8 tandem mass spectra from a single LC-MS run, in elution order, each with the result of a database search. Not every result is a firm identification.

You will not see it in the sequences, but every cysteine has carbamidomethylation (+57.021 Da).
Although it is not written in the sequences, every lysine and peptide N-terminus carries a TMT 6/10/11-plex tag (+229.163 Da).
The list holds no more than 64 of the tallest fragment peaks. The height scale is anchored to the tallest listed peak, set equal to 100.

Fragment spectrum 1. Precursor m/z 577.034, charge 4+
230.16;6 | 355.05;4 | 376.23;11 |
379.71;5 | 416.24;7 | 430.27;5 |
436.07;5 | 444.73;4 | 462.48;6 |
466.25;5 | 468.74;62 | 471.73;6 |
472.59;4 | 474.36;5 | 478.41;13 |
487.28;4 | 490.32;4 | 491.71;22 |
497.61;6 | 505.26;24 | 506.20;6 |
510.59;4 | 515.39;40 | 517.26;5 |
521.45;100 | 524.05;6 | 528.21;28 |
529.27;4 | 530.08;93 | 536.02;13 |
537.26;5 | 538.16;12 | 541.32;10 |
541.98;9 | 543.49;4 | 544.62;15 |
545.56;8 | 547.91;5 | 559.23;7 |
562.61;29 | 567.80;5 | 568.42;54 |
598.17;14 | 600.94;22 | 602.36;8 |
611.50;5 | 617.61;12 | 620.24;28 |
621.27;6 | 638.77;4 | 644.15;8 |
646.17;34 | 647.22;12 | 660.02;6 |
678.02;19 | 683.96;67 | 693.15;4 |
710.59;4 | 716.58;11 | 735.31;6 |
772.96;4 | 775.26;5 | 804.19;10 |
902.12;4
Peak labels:
376.23: y1 +K
505.26: y2 +E
620.24: y3 +D
735.31: y4 +D
416.24: b2 +GE
517.26: b3 +T
646.17: b4 +E
775.26: b5 +E
466.25: b6^2+ +R
468.74: b8^3+ +KD
562.61: b10^3+ +S(ph)D
600.94: b11^3+ +D
487.28: y2-18
602.36: y3-18
804.19: y5-98
638.77: y7-98^2+
521.45: y9-98^3+
530.08: b10-98^3+
568.42: b11-98^3+
506.20: y2 iso1
621.27: y3 iso1
647.22: b4 iso1
Candidates:
  GETEERKDS(ph)DDEK, very strong
Calculated monoisotopic mass: 2304.1091 Da | Measured neutral mass: 2304.107 Da | Residues whose order the peaks leave open: G1-E2, K7-D8

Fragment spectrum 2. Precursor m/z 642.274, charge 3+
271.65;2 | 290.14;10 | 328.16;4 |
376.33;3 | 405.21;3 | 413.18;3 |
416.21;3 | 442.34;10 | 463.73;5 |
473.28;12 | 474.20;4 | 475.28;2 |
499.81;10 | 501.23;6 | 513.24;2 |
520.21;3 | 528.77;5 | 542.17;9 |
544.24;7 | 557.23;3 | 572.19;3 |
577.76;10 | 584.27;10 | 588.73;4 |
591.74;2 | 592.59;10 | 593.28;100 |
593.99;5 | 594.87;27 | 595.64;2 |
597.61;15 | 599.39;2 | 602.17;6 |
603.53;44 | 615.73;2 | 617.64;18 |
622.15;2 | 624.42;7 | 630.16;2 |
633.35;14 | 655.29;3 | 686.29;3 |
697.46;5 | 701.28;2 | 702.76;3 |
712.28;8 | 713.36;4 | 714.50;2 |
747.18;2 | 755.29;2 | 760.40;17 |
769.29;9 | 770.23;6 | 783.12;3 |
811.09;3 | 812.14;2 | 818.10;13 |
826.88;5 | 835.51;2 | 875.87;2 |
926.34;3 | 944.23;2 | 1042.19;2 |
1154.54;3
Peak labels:
290.14: y2 +DR
405.21: y3 +D
542.17: y4 +H
271.65: y4^2+
655.29: y5 +L
442.34: y7^2+ +LD
499.81: y8^2+ +D
557.23: y9^2+ +D
755.29: y13^2+
416.21: b2 +AD
473.28: b3 +G
544.24: b4 +A
818.10: b13^2+
875.87: b14^2+ +D
591.74: y10-98^2+
712.28: b12-98^2+
769.29: b13-98^2+
826.88: b14-98^2+
474.20: b3 iso1
Candidates:
  ADGATS(ph)DDLDLHDDR, strong
  ADGAT(ph)SDDLDLHDDR, very weak
The doubt is over which residue is modified.
Calculated monoisotopic mass: 1923.8050 Da | Measured neutral mass: 1923.800 Da | Residues whose order the peaks leave open: A1-D2, T5-S6, L9-D10

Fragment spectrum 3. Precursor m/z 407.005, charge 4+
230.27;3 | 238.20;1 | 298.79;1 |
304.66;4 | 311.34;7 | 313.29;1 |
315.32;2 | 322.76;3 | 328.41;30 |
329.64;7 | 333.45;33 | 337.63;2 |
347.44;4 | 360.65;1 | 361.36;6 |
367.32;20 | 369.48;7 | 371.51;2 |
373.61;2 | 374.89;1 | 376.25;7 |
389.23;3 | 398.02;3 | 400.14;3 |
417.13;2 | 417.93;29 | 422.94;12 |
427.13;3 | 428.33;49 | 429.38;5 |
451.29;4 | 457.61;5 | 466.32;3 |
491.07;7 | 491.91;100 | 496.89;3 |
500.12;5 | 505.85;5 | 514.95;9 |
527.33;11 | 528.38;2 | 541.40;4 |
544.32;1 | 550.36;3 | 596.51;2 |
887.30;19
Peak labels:
376.25: y1 +K
417.93: y3^2+ +TK
466.32: y4^2+ +P
428.33: b2 +VV
527.33: b3 +V
596.51: b4-98
398.02: b6-98^2+
429.38: b2 iso1
528.38: b3 iso1
Candidates:
  VVVS(ph)PTKK, very strong
Calculated monoisotopic mass: 1623.9933 Da | Measured neutral mass: 1623.991 Da | Residues whose order the peaks leave open: V1-V2, T6-K7

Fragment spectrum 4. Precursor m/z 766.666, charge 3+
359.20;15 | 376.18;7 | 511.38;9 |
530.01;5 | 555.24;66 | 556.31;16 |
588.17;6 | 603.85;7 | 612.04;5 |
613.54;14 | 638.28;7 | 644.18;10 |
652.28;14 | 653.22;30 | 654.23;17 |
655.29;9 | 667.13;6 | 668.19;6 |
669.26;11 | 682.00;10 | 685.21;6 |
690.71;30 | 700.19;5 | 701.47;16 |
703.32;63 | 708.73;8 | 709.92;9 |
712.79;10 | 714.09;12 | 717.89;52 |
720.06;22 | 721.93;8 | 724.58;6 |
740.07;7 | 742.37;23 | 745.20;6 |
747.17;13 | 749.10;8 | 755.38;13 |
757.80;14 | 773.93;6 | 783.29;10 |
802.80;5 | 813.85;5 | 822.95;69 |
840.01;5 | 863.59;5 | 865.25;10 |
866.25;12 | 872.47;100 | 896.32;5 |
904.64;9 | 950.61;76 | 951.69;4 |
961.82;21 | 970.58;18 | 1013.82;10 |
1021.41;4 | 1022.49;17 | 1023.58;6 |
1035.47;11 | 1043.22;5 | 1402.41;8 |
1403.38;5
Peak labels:
359.20: y3 +PSR
555.24: y5 +PV
783.29: y7 +EV
757.80: y13^2+
1043.22: b7
644.18: b9^2+ +DE
1402.41: b10 +D
822.95: b12^2+ +LE
872.47: b13^2+ +V
970.58: b15^2+ +PV
653.22: b10-98^2+
773.93: b12-98^2+
813.85: b12-18^2+
1013.82: b17-98^2+
556.31: y5 iso1
1403.38: b10 iso1
Candidates:
  GDSES(ph)EEDEDLEVPVPSR, weak
  GDS(ph)ESEEDEDLEVPVPSR, weak
The doubt is over which residue is modified.
Measured neutral mass: 2296.976 Da

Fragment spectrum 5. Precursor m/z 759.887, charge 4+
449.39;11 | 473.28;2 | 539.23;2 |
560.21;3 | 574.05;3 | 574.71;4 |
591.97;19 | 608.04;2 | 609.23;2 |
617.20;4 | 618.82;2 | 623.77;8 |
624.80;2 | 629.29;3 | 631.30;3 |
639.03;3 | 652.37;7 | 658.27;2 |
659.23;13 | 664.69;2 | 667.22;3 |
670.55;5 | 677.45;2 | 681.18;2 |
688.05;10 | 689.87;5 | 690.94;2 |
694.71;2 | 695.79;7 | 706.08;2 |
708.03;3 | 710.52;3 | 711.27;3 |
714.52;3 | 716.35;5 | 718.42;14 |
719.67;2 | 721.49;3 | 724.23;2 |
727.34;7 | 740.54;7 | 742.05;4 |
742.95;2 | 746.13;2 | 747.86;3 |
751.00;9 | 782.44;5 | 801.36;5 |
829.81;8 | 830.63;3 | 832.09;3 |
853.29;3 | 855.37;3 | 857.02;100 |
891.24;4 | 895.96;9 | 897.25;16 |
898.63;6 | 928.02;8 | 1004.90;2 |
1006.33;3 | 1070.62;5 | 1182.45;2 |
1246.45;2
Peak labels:
897.25: y8
449.39: y8^2+
1182.45: y11 +PGM
591.97: y11^2+
718.42: y14^2+ +GPV
832.09: y16^2+ +VQ
895.96: y18^2+ +GA
623.77: b11^2+
688.05: b13^2+ +GA
829.81: b17-98^2+ or b16^2+
928.02: b18^2+ or b19-98^2+
Candidates:
  AVQGGGAT(ph)PVVGAVQGPVPGMPPMTQAPR, strong
Calculated monoisotopic mass: 3035.5289 Da | Measured neutral mass: 3035.519 Da | Residues whose order the peaks leave open: A1-V11, G12-A13, V14-Q15, G16-V18, P19-M21, P22-R29

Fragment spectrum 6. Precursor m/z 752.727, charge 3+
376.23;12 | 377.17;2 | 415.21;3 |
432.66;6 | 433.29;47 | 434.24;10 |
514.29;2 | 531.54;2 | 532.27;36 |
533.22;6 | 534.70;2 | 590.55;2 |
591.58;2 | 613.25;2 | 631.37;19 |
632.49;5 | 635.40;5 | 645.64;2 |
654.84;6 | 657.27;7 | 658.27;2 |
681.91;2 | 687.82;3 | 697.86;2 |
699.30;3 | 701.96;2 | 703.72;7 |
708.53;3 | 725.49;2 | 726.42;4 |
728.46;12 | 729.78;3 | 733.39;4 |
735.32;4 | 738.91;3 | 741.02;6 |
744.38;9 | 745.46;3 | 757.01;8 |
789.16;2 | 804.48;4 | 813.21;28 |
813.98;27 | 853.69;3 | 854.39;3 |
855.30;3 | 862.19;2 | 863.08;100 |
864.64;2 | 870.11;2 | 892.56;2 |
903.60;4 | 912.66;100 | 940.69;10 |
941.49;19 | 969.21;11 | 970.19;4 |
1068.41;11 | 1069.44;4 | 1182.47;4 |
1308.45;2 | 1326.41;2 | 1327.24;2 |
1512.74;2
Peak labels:
376.23: y1 +K
433.29: y2 +G
532.27: y3 +V
631.37: y4 +V
744.38: y5 +L
969.21: b7
1068.41: b8 +V
1182.47: b9 +N
757.01: b12^2+ +SGW
813.21: b13^2+ +L
863.08: b14^2+ +V
912.66: b15^2+ +V
940.69: b16^2+ +G
415.21: y2-18
514.29: y3-18
726.42: y5-18
657.27: b5-98
654.84: b11-18^2+
804.48: b13-18^2+
377.17: y1 iso1
434.24: y2 iso1
533.22: y3 iso1
632.49: y4 iso1
658.27: b5-98 iso1
745.46: y5 iso1
970.19: b7 iso1
1069.44: b8 iso1
Candidates:
  S(ph)ATDADVVNSGWLVVGK, weak
  SAT(ph)DADVVNSGWLVVGK, weak
The doubt is over which residue is modified.
Measured neutral mass: 2255.159 Da

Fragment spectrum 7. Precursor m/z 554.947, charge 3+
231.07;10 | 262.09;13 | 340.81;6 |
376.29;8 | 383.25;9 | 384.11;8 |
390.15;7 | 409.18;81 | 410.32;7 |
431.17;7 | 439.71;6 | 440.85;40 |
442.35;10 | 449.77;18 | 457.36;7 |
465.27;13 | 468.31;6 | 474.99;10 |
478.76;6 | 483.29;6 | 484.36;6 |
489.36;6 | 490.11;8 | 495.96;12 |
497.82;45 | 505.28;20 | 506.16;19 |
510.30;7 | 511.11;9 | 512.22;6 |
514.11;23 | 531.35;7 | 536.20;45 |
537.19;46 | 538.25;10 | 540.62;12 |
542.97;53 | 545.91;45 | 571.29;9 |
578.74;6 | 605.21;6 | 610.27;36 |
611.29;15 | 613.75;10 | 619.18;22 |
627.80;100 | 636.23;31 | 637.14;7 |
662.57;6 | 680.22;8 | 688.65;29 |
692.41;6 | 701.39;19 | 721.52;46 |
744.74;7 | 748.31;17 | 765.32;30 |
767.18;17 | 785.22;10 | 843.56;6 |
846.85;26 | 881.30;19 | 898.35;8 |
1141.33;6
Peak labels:
262.09: y2 +SR
409.18: y3 +F
636.23: y5 +NI
765.32: y6 +E
383.25: y6^2+
439.71: y7^2+ +L
483.29: y8^2+ +S
510.30: b2 +S(ph)L
785.22: b5 +TSS
898.35: b6 +L
449.77: b6^2+
514.11: b7^2+ +E
571.29: b8^2+ +N
627.80: b9^2+ +I
701.39: b10^2+ +F
744.74: b11^2+ +S
748.31: y6-17
680.22: b4-18
440.85: b6-18^2+
465.27: b7-98^2+
578.74: b9-98^2+
692.41: b10-18^2+
505.28: b7-18^2+ or y4-17
410.32: y3 iso1
637.14: y5 iso1
Candidates:
  S(ph)LTSSLENIFSR, weak
  SLTS(ph)SLENIFSR, very weak
  SLT(ph)SSLENIFSR, very weak
The doubt is over which residue is modified.
Measured neutral mass: 1661.819 Da

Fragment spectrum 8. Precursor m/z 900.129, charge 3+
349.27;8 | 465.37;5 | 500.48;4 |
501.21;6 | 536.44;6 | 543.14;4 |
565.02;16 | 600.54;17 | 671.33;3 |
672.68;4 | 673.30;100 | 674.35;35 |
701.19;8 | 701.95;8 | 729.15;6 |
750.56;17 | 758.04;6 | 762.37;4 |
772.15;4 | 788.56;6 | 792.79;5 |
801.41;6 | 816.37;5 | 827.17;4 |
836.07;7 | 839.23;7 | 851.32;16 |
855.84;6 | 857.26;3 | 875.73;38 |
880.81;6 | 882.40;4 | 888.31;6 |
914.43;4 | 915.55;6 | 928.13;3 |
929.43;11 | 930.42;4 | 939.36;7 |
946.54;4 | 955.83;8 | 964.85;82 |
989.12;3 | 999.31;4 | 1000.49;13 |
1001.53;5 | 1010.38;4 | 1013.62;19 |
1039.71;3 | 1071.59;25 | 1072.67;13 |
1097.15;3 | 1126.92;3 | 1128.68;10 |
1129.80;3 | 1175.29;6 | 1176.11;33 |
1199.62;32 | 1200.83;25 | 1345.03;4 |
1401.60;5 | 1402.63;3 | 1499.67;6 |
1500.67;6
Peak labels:
349.27: y3 +SSR
673.30: y6 +PNL
939.36: y8 +S(ph)V
1010.38: y9 +A
1499.67: y14
750.56: y14^2+
816.37: b6
929.43: b7 +L
1000.49: b8 +A
1071.59: b9 +A
1128.68: b10 +G
565.02: b10^2+
1199.62: b11 +A
600.54: b11^2+
758.04: b14^2+ +PMS
1013.62: b19^2+
1401.60: y14-98
964.85: b19-98^2+
674.35: y6 iso1
930.42: b7 iso1
1001.53: b8 iso1
1072.67: b9 iso1
1129.80: b10 iso1
1500.67: y14 iso1
Candidates:
  LSVSSLLAAGAPMSSSAS(ph)VPNLSSR, strong
Calculated monoisotopic mass: 2697.3611 Da | Measured neutral mass: 2697.365 Da | Residues whose order the peaks leave open: L1-L6, P12-S14, S18-V19, P20-L22, S23-R25

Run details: The sample is from Homo sapiens. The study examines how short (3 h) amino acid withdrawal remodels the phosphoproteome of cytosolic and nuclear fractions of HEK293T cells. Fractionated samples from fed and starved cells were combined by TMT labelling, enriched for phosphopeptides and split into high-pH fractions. Experimental condition: strain: HEK293T; material: cells; extract: phosphopeptide enrichment (Fe-NTA); fraction: 1. For digestion, trypsin was used. Note that the data were acquired on Orbitrap Fusion Lumos with CID fragmentation. Fragment m/z values are accurate only to about 0.5.